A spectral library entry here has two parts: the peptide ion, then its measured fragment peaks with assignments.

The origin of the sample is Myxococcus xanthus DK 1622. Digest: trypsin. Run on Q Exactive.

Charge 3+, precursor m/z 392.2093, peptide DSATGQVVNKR
(84.045, 18) imm Q-NH3; (84.081, 35) imm K-NH3; (86.097, 43); (87.056, 11) imm N; (88.040, 27) a1; (100.076, 6); (101.071, 22) imm Q; (110.072, 9); (115.050, 9); (127.087, 3);
(128.107, 5); (129.066, 5); (129.102, 57); (130.050, 26); (130.086, 15); (131.081, 14); (139.050, 3); (141.066, 7); (145.097, 10); (147.113, 18);
(149.023, 21); (157.061, 10); (158.092, 3) y1-NH3; (159.076, 15); (169.060, 9); (173.092, 7); (173.129, 100); (175.072, 47) a2; (175.119, 26) y1; (185.056, 43) b2-H2O;
(186.087, 19); (201.123, 6); (203.066, 19) b2; (212.102, 3); (228.098, 3); (256.092, 20) b3-H2O; (269.125, 3) int TGQ-H2O; (272.171, 10); (287.135, 10) int TGQ; (308.198, 6) y5++;
(342.225, 6); (363.225, 14); (363.717, 16) y6-NH3++; (372.229, 6) y6++; (400.741, 31) y7++; (409.708, 3); (414.745, 14); (417.258, 22) y3; (423.750, 5); (442.259, 3) y8-H2O++;
(442.749, 6) y8-NH3++; (451.264, 35) y8++; (467.224, 7); (469.786, 3); (478.791, 9); (486.782, 9) y9++; (487.798, 50); (516.326, 46) y4; (615.393, 40) y5; (672.393, 7);
(700.387, 9); (743.450, 10) y6; (800.475, 18) y7; (828.483, 19)
Assignment confidence: 0.99

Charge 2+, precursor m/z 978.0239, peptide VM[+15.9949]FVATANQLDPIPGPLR
(136.076, 8); (147.113, 6); (159.092, 5); (166.053, 15); (166.086, 42); (169.097, 5); (169.134, 6); (171.112, 5) int VA; (173.092, 7) int AT; (175.119, 24) y1;
(183.150, 6) int PI-CO; (187.143, 4); (193.096, 4); (197.129, 6); (199.108, 4); (201.123, 13); (211.144, 8) int PI; (213.159, 4); (227.824, 4); (230.084, 14);
(237.091, 8); (239.150, 4); (242.150, 7) int QL; (243.133, 4); (244.093, 4); (244.166, 15); (247.111, 55) b2; (258.107, 5); (276.135, 5); (295.113, 4) int M[+15.9949]F;
(344.198, 6); (394.179, 58) b3; (443.269, 5); (465.258, 7); (493.250, 6) b4; (498.223, 5); (522.308, 4) y5-NH3; (539.331, 93) y5; (564.286, 8) b5; (647.321, 6) b6-H2O;
(730.384, 8); (749.467, 100) y7; (864.485, 16) y8; (946.538, 5); (1204.575, 14); (1219.680, 28) y11; (1290.717, 14) y12; (1291.702, 15); (1302.691, 8); (1391.774, 27) y13;
(1462.804, 33) y14; (1708.936, 7) y16
Assignment confidence: 0.99

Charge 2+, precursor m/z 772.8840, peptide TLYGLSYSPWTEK
(120.081, 4); (129.102, 8) y1-H2O; (136.076, 61) imm Y; (143.118, 6) int GL-CO; (147.113, 6) y1; (169.134, 5); (171.113, 4) int GL; (175.119, 8); (187.144, 100) a2; (193.097, 3) int YG-CO;
(201.124, 5) int LS; (213.160, 3); (215.139, 47) b2; (217.137, 2); (221.092, 16) int YG; (240.098, 3); (240.133, 2); (245.132, 3); (249.159, 3); (254.150, 3);
(258.108, 3); (258.145, 5) y2-H2O; (272.170, 3); (276.154, 3) y2; (283.201, 4); (284.138, 4) int PW; (289.155, 3); (299.139, 9); (316.168, 2); (327.134, 4);
(333.180, 3); (334.176, 7) int LYG; (360.193, 2) b3-H2O; (367.177, 3) int PWT-H2O; (367.234, 2); (377.203, 12) y3; (385.187, 3) int PWT; (403.198, 4); (417.215, 6) b4-H2O; (421.215, 2);
(435.225, 8) b4; (514.230, 4) int PWTE; (520.316, 4); (534.275, 2); (563.279, 3) y4; (642.324, 4) y5-H2O; (660.335, 42) y5; (700.352, 2); (729.360, 3) y6-H2O; (747.368, 22) y6;
(859.434, 6); (860.438, 12); (861.439, 12); (910.430, 19) y7; (960.510, 3); (979.451, 4) y8-H2O; (992.525, 4); (997.463, 48) y8; (1110.546, 9) y9; (1149.557, 2) y10-H2O;
(1157.601, 3); (1167.568, 30) y10; (1217.604, 3); (1330.633, 22) y11
Assignment confidence: 0.99